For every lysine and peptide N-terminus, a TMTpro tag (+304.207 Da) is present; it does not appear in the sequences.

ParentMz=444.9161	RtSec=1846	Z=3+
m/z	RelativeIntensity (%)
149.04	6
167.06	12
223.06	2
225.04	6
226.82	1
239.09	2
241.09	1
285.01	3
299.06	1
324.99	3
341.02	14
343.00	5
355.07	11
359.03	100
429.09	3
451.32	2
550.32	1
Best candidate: SQHIYPQR, toss-up, 60%
Interpreted peaks: no ion series assigned

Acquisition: Cleaved with trypsin. Acquisition instrument: Orbitrap Fusion Lumos.